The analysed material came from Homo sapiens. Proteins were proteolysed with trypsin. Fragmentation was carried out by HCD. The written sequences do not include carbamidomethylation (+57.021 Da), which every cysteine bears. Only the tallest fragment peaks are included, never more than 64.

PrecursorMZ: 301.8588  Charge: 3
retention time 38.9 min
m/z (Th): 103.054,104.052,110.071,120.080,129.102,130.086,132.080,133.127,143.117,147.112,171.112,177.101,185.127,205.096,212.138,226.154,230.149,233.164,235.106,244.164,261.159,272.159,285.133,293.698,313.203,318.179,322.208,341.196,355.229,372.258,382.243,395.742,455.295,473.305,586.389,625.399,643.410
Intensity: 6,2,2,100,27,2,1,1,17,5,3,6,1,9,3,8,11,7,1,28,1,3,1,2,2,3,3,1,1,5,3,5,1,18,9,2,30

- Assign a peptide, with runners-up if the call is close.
  #1 LFGLTKPK: very strong, 99%

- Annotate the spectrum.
  120.080 -> imm(F) | 129.102 -> y1-H2O | 130.086 -> y1-NH3 | 143.117 -> int GL-CO | 147.112 -> y1 | 171.112 -> int GL | 177.101 -> int FG-CO | 205.096 -> int FG | 212.138 -> int TK-H2O | 226.154 -> y2-H2O | 230.149 -> int TK | 233.164 -> a2 | 244.164 -> y2 | 261.159 -> b2 | 272.159 -> int GLT | 293.698 -> y5^2+ | 313.203 -> y6-H2O^2+ | 318.179 -> b3 | 322.208 -> y6^2+ | 355.229 -> y3-NH3 | 372.258 -> y3 | 395.742 -> y7^2+ | 455.295 -> y4-H2O | 473.305 -> y4 | 586.389 -> y5 | 625.399 -> y6-H2O | 643.410 -> y6

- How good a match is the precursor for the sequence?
  The mass error is -4.8 ppm, as the calculated m/z is 301.8603.

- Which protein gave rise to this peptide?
  A-kinase anchor protein 13 (AKAP13, Q12802), residues 2773 to 2780.